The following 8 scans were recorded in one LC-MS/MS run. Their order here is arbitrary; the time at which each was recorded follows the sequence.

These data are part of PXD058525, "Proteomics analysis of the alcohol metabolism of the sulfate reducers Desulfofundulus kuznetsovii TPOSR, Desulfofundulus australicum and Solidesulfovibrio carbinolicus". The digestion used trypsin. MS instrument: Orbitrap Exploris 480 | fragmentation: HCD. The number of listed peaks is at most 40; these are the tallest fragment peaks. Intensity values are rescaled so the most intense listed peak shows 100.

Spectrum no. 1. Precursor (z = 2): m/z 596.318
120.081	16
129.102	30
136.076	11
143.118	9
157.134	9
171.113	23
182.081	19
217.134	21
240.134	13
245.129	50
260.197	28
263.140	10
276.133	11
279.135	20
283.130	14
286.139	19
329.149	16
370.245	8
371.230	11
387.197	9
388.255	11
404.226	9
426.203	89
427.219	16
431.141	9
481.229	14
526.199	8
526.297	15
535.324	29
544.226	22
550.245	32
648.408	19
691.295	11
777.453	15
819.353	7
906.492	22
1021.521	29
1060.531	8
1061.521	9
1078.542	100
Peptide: IGDEELFQKL - 99%
Ions assigned:
- imm(F), 120.081
- a2, 143.118
- b2, 171.113
- y2, 260.197
- int. FQ, 276.133
- b3, 286.139
- y3-H2O, 370.245
- y3-NH3, 371.230
- y3, 388.255
- int. FQK, 404.226
- int. GDEE, 431.141
- y4, 535.324
- b5, 544.226
- y5, 648.408
- y6, 777.453
- y7, 906.492
- y8, 1021.521
- b9, 1060.531
- y9-NH3, 1061.521
- y9, 1078.542
Elution time: 31.3 minutes

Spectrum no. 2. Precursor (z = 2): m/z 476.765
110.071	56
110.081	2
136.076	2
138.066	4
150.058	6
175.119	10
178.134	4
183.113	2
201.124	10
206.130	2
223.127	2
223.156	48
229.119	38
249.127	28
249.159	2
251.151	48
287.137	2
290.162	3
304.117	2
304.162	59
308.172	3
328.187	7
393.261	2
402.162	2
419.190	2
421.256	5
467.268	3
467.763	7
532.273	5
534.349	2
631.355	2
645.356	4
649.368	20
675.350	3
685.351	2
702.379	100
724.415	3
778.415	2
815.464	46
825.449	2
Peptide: HLGLIDER - 99%
Ions assigned:
- imm(H), 110.071
- y1, 175.119
- int. ID-CO, 201.124
- a2, 223.156
- int. ID, 229.119
- b2, 251.151
- y2-NH3, 287.137
- b3-H2O, 290.162
- y2, 304.162
- b3, 308.172
- a4, 393.261
- y3-NH3, 402.162
- y3, 419.190
- b4, 421.256
- precursor-H2O²⁺, 467.763
- y4, 532.273
- b6-H2O, 631.355
- y5, 645.356
- b6, 649.368
- y6-NH3, 685.351
- y6, 702.379
- b7, 778.415
- y7, 815.464
Elution time: 12.5 minutes

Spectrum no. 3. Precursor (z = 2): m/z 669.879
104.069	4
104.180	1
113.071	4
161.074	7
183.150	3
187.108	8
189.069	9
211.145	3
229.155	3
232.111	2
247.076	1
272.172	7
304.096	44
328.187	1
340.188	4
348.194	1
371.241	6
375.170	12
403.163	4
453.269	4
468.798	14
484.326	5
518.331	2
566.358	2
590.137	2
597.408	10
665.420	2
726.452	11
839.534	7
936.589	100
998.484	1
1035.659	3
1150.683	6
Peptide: GMDVPLELIVPR - 99%
Ions assigned:
- a2, 161.074
- int. PL-CO, 183.150
- b2, 189.069
- int. PL, 211.145
- int. MD, 247.076
- y2, 272.172
- b3, 304.096
- int. PLE, 340.188
- y3, 371.241
- a4, 375.170
- b4, 403.163
- int. PLEL, 453.269
- y8²⁺, 468.798
- y4, 484.326
- y9²⁺, 518.331
- int. PLELI, 566.358
- y5, 597.408
- int. PLELIV, 665.420
- y6, 726.452
- y7, 839.534
- y8, 936.589
- y9, 1035.659
- y10, 1150.683
Elution time: 40.2 minutes

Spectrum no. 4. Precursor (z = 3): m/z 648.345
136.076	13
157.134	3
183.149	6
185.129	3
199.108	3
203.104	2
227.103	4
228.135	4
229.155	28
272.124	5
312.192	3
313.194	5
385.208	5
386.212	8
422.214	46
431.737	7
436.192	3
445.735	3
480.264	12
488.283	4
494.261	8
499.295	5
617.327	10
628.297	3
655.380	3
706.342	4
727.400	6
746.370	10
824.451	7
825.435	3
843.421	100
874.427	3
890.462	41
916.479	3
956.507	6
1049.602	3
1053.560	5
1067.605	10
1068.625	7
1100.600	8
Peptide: LAGKLEDYPLPEEELAR - 99%
Ions assigned:
- imm(Y), 136.076
- a2, 157.134
- b2, 185.129
- int. PE-CO, 199.108
- int. PE, 227.103
- y7²⁺, 422.214
- b8²⁺, 445.735
- y4, 488.283
- b9²⁺, 494.261
- y5, 617.327
- b7, 727.400
- y6, 746.370
- y7, 843.421
- b8, 890.462
- y8, 956.507
- y9, 1053.560
- b10, 1100.600
Elution time: 25.9 minutes

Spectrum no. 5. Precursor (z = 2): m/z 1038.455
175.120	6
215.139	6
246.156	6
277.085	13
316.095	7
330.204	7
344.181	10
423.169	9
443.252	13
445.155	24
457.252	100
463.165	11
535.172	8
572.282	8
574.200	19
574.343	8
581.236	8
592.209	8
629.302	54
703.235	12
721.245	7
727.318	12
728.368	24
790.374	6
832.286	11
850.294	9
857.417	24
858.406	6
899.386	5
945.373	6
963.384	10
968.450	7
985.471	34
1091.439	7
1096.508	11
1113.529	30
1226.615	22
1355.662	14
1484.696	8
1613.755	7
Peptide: EWM[Oxidation]EEELQQEVGDPNAR - 95%
Ions assigned:
- y1, 175.120
- y2, 246.156
- int. M[Oxidation]E, 277.085
- b3-H2O, 445.155
- y4, 457.252
- b3, 463.165
- int. M[Oxidation]EEE, 535.172
- y5, 572.282
- b4-H2O, 574.200
- b4, 592.209
- y6, 629.302
- b5-H2O, 703.235
- b5, 721.245
- y7, 728.368
- b6-H2O, 832.286
- b6, 850.294
- y8, 857.417
- b7-CH4SO, 899.386
- b7-H2O, 945.373
- b7, 963.384
- y9-NH3, 968.450
- y9, 985.471
- b8, 1091.439
- y10-NH3, 1096.508
- y10, 1113.529
- y11, 1226.615
- y12, 1355.662
- y13, 1484.696
- y14, 1613.755
Elution time: 25.0 minutes

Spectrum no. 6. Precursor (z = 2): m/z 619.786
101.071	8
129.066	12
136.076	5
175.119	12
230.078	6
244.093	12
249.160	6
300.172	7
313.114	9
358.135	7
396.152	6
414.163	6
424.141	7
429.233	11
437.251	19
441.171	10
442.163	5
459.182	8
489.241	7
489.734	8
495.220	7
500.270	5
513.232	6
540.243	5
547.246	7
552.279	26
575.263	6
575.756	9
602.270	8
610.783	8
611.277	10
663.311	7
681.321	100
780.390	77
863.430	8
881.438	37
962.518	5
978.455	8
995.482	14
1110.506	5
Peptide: AGDNTVEDYVR - 99%
Ions assigned:
- a2, 101.071
- b2, 129.066
- imm(Y), 136.076
- y1, 175.119
- int. DN, 230.078
- b3, 244.093
- b4, 358.135
- y3, 437.251
- b5-H2O, 441.171
- b5, 459.182
- y8-H2O²⁺, 489.241
- y8-NH3²⁺, 489.734
- b6-H2O, 540.243
- y9-NH3²⁺, 547.246
- y4, 552.279
- y10-H2O²⁺, 575.263
- y10-NH3²⁺, 575.756
- precursor-H2O²⁺, 610.783
- precursor-NH3²⁺, 611.277
- y5-H2O, 663.311
- y5, 681.321
- y6, 780.390
- y7-H2O, 863.430
- y7, 881.438
- y8-NH3, 978.455
- y8, 995.482
- y9, 1110.506
Elution time: 16.1 minutes

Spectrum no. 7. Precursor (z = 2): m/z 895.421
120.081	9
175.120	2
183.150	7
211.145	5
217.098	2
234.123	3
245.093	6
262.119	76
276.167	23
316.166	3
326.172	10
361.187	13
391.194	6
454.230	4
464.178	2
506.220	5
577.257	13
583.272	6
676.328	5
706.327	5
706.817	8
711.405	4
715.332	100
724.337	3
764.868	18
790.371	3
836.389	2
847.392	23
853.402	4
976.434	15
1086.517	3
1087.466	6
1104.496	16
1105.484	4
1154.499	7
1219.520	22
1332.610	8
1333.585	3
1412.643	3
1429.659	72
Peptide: FNVPLDQEGNVADDTR - 99%
Ions assigned:
- imm(F), 120.081
- y1, 175.120
- int. PL-CO, 183.150
- int. PL, 211.145
- a2, 234.123
- b2-NH3, 245.093
- b2, 262.119
- y2, 276.167
- int. PLD, 326.172
- b3, 361.187
- y3, 391.194
- int. PLDQ, 454.230
- y4, 506.220
- y5, 577.257
- int. PLDQE, 583.272
- y6, 676.328
- y13-H2O²⁺, 706.327
- y13-NH3²⁺, 706.817
- y13²⁺, 715.332
- y14²⁺, 764.868
- y7, 790.371
- y8, 847.392
- y9, 976.434
- y10-NH3, 1087.466
- y10, 1104.496
- y11, 1219.520
- y12, 1332.610
- y13-NH3, 1412.643
- y13, 1429.659
Elution time: 23.1 minutes

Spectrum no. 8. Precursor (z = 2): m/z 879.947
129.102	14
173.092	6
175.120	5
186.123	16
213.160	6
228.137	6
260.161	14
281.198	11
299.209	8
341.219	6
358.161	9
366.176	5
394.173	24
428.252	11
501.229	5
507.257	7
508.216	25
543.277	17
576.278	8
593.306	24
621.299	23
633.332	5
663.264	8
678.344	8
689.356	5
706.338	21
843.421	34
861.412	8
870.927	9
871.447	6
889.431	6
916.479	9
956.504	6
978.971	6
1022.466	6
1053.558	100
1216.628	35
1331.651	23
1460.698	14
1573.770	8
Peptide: GKLEDYPLPEEELAR - 99%
Ions assigned:
- y1, 175.120
- b2, 186.123
- b3-H2O, 281.198
- b3, 299.209
- int. LED, 358.161
- b4, 428.252
- b5, 543.277
- a6, 678.344
- b6, 706.338
- y7, 843.421
- precursor-NH3²⁺, 871.447
- b8, 916.479
- y8, 956.504
- y9, 1053.558
- y10, 1216.628
- y11, 1331.651
- y12, 1460.698
- y13, 1573.770
Elution time: 23.3 minutes